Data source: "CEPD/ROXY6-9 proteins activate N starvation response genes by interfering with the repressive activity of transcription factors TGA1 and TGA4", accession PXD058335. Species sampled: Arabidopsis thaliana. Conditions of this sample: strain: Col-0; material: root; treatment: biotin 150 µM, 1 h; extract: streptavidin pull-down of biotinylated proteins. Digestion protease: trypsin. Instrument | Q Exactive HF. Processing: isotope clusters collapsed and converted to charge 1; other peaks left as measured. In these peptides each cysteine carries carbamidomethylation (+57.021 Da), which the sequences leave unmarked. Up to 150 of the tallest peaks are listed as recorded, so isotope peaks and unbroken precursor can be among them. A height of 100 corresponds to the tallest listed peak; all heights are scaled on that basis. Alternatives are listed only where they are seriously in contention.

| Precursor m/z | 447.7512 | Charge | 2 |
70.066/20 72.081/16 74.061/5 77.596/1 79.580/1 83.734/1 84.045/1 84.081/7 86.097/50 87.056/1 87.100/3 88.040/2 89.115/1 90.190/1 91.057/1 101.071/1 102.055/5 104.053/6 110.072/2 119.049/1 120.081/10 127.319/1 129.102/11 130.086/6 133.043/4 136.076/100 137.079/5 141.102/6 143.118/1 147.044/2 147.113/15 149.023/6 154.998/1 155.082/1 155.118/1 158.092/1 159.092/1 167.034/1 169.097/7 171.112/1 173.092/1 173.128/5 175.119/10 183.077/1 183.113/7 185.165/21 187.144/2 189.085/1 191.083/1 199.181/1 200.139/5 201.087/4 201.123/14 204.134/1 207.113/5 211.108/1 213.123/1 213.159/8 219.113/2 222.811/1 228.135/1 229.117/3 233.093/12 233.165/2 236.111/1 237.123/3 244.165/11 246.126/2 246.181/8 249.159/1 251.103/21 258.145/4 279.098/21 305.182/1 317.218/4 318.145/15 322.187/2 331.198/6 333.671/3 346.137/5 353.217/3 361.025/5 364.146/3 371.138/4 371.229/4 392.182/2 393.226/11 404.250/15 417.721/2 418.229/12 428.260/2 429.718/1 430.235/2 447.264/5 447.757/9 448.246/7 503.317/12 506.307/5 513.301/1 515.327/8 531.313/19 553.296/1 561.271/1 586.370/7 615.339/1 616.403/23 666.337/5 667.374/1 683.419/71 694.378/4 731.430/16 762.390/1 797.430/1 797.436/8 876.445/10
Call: YDLVSAVK (99%)
Molecular formula: C41H67N9O13 | Calculated mass: 893.4858 Da | Precursor mass error: +2.2 ppm | Cleavages seen: 7 of 7 | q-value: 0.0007 | Order not shown by the fragments: none
Fragment matches: [(72.081, "imm. V"), (84.081, "imm. K-17"), (86.097, "imm. L/I"), (87.100, "imm. L/I iso1"), (88.040, "imm. D"), (129.102, "y1-18"), (130.086, "y1-17"), (136.076, "imm. Y"), (137.079, "imm. Y iso1"), (143.118, "internal-AV-28"), (147.113, "y1"), (171.112, "internal-AV"), (185.165, "internal-LV-28"), (201.123, "internal-DL-28"), (213.159, "internal-LV"), (229.117, "internal-DL"), (246.181, "y2"), (251.103, "a2"), (258.145, "internal-VSA"), (279.098, "b2"), (317.218, "y3"), (371.229, "internal-LVSA"), (392.182, "b3"), (404.250, "y4"), (503.317, "y5"), (616.403, "y6"), (731.430, "y7")]